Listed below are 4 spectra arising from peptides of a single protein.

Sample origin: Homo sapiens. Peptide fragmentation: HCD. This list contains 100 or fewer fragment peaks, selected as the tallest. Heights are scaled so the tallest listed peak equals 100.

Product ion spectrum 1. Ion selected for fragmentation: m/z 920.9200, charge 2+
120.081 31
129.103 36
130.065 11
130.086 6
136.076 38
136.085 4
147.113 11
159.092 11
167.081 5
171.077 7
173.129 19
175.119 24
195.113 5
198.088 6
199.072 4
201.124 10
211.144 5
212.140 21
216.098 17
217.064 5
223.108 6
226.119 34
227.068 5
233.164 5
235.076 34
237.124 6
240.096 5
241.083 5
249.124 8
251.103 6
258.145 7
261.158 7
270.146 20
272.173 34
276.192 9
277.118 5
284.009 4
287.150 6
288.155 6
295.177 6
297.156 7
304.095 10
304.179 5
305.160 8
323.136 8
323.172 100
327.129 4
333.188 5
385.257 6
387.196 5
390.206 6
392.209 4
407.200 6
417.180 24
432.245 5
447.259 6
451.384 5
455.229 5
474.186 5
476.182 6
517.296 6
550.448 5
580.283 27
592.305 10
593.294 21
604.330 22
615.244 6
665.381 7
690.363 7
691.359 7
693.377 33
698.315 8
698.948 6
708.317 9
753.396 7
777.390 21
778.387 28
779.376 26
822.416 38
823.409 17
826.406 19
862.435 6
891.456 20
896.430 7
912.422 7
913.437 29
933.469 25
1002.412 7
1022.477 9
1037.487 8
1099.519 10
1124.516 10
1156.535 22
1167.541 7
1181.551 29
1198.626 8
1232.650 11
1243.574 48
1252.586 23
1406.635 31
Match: M[Oxidation]SSLYSGWSSFTTGASR - good
Fragment annotation:
Imm-F	120.08
Imm-Y	136.08
Imm-W	159.09
b2-CH4SO	171.08
y1	175.12
internal-GAS-H2O	198.09
internal-GAS	216.10
b2-H2O	217.06
b2	235.08
internal-SSL-H2O	270.15
internal-SSL	288.16
b3-H2O	304.10
y3	333.19
y4	390.21
b4-H2O	417.18
y6	592.31
y8	826.41
y9	913.44
y10	1099.52
y11	1156.54
y12	1243.57
y13	1406.64

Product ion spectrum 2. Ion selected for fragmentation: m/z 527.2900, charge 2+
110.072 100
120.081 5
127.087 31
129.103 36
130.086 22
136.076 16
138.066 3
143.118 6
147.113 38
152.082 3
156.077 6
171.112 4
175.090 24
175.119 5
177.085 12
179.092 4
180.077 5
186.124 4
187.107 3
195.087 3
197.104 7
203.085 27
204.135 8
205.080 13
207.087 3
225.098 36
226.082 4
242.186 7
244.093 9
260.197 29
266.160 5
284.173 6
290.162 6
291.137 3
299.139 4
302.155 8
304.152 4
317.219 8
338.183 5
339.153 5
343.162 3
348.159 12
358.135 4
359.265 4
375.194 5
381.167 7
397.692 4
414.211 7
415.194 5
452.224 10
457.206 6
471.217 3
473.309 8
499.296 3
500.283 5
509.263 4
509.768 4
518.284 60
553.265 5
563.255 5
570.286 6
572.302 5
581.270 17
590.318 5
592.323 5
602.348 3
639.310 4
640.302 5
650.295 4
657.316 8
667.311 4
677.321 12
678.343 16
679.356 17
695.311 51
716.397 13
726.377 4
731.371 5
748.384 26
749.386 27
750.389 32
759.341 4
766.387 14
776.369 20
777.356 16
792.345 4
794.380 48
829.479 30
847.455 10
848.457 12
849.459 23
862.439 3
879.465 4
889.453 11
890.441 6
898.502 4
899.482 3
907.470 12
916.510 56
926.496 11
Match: HSLNENVLK - firm
Fragment annotation:
Imm-H	110.07
y1-H2O	129.10
y1-NH3	130.09
y1	147.11
a2	197.10
b2-H2O	207.09
b2	225.10
internal-NE-H2O	226.08
y2-H2O	242.19
internal-NE	244.09
y2	260.20
b5++	291.14
b3	338.18
b6-H2O++	339.15
internal-ENV	343.16
b6++	348.16
internal-NEN	358.14
y3	359.27
b7++	397.69
b4	452.22
internal-NENV	457.21
internal-LNEN	471.22
y4	473.31
precursor-H2O++	518.28
b5-H2O	563.26
b5	581.27
y5	602.35
b6	695.31
y6	716.40
a7	766.39
b7-H2O	776.37
b7-NH3	777.36
b7	794.38
y7	829.48
a8	879.47
b8-H2O	889.45
b8-NH3	890.44
y8-H2O	898.50
y8-NH3	899.48
b8	907.47
y8	916.51

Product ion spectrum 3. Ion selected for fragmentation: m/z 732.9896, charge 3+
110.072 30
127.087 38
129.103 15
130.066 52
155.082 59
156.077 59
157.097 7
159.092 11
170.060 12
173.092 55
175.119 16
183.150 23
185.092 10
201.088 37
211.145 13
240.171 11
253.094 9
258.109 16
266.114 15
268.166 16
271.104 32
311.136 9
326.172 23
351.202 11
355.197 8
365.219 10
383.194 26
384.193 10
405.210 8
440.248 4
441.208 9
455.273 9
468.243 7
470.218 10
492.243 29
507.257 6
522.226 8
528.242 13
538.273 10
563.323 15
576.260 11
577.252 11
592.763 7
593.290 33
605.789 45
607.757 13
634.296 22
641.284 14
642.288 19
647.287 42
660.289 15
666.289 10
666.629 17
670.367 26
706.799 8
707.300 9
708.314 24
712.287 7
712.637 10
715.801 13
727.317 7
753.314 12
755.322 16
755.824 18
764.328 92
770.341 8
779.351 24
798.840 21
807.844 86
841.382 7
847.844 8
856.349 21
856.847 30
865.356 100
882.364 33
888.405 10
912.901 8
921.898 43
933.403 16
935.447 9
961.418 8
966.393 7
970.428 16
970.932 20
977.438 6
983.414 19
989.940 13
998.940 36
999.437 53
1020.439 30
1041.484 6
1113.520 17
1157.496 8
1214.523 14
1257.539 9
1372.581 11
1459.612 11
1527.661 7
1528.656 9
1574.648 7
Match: AEGPLDSPSEGHSYQNSGLDH - firm
Fragment annotation:
Imm-H	110.07
internal-GP-CO	127.09
internal-GP	155.08
y1	156.08
internal-SP-CO	157.10
a2	173.09
internal-PL-CO	183.15
internal-SP	185.09
b2	201.09
internal-PL	211.15
y2-H2O	253.09
b3	258.11
internal-GPL	268.17
y2	271.10
internal-PLD	326.17
internal-GPLD	383.19
y3	384.19
a5	440.25
y4	441.21
b5	468.24
y5	528.24
y11++	607.76
y6	642.29
y18+++	647.29
y19+++	666.29
y19+++ isotope	666.63
y13-H2O++	706.80
y13-NH3++	707.30
y13++	715.80
precursor-NH3+++	727.32
y7-NH3	753.31
y14-H2O++	755.32
y14-NH3++	755.82
y14++	764.33
y7	770.34
y15-H2O++	798.84
y15++	807.84
y16-H2O++	856.35
y16-NH3++	856.85
y16++	865.36
y17-H2O++	912.90
y17++	921.90
y8	933.40
y18-H2O++	961.42
y18++	970.43
y18++ isotope	970.93
y19-H2O++	989.94
y19++	998.94
y19++ isotope	999.44
y9	1020.44
y10	1157.50
y11	1214.52
y14	1527.66
y14 isotope	1528.66

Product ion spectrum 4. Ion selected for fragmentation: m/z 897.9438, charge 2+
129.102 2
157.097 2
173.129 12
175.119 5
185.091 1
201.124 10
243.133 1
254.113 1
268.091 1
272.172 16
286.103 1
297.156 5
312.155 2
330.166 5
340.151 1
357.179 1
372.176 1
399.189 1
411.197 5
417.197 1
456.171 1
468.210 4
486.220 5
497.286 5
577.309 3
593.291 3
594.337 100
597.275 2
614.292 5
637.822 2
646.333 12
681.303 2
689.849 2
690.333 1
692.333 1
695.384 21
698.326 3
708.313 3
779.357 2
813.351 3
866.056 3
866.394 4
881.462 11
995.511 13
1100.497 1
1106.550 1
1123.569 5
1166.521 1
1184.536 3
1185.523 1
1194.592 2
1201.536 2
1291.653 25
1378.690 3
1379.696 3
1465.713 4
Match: SLESSPAQNWTPPQPR - firm
Fragment annotation:
internal-SP-CO	157.10
a2	173.13
y1	175.12
internal-SP	185.09
b2	201.12
internal-LE	243.13
y2	272.17
internal-PAQ	297.16
b3-H2O	312.16
b3	330.17
b4-H2O	399.19
internal-PAQN	411.20
b4	417.20
b5-H2O	486.22
y4	497.29
y5-NH3	577.31
y5	594.34
internal-PAQNW	597.28
y11-NH3++	637.82
y11++	646.33
y12++	689.85
y6	695.38
internal-PAQNWT	698.33
y7	881.46
y8	995.51
b10	1100.50
y9-NH3	1106.55
y9	1123.57
b11-NH3	1184.54
y10	1194.59
b11	1201.54
y11	1291.65
y12	1378.69
y12 isotope	1379.70
y13	1465.71

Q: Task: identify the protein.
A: ADP-ribosylation factor GTPase-activating protein 1 (ARFGAP1, Q8N6T3).

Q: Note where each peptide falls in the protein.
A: SLESSPAQNWTPPQPR (125-140), MSSLYSGWSSFTTGASR (204-220), HSLNENVLK (245-253), AEGPLDSPSEGHSYQNSGLDH (298-318).

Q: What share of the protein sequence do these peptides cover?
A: Covered: 63 of 406 residues = 16%.